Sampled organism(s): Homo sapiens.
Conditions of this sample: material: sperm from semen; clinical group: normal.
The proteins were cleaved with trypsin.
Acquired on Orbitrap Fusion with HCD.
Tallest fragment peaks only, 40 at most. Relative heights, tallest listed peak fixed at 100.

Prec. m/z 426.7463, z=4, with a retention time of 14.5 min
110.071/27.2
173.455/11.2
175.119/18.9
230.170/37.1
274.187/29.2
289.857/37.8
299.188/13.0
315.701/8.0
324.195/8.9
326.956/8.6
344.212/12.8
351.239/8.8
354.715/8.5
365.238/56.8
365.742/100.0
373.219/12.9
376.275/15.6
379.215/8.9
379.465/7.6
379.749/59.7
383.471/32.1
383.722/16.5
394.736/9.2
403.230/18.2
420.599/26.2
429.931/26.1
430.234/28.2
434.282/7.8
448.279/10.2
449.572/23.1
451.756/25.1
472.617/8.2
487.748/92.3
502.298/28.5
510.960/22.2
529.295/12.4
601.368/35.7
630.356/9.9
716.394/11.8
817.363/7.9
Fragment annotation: y1 +K[+229.1629] 376.275, y4^2 +PTR 365.742, y7^2 +PDD 529.295, b1 +[+229.1629]-N 344.212, b3^2 +FR 324.195, b5^2 +PD 430.234, b6^2 +D 487.748, b3-NH3 630.356, cleaved tag 230.170
Interpretation: [+229.1629]-NFRPDDPTRK[+229.1629]
How sure: 99%
Elemental formula: C69[13C]8H124N20[15N]2O21 | Bonds covered: 5 of 9 | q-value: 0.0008 | Protein: Dynamin-2 (DNM2, P50570) | Protein's organism: Homo sapiens | Observed mass: 1702.956 Da